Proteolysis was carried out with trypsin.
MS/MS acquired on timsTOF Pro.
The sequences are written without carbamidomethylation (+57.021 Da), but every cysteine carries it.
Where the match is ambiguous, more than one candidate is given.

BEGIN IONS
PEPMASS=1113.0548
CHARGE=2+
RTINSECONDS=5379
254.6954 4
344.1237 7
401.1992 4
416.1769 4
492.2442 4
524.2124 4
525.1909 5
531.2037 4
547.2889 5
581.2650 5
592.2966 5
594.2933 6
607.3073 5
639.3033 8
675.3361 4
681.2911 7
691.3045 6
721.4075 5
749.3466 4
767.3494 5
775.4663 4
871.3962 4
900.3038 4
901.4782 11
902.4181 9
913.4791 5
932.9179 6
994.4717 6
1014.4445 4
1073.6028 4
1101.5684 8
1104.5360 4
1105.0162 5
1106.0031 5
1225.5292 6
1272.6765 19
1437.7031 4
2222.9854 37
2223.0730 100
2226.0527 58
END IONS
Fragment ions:
- y5, 675.3361
- y11, 1272.6765
- y15++, 913.4791
- b6, 691.3045
- b11, 1225.5292
- b13 +VI, 1437.7031
- y3-NH3, 416.1769
- p-NH3++, 1104.5360
Top hit: NLGDYQYVSNAVILELEER
Confidence: 90%
PTMs: none; Elemental formula: C98H153N25O34; Mass error: -2.8 ppm; Share of listed intensity explained: 13%; Bond coverage: 6 of 18; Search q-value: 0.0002; Precursor neutral mass: 2224.095 Da; Residues the ladder does not order: N1-D4, Y5-Q6, Y7-V8, S9-A11, V12-I13, E15-R19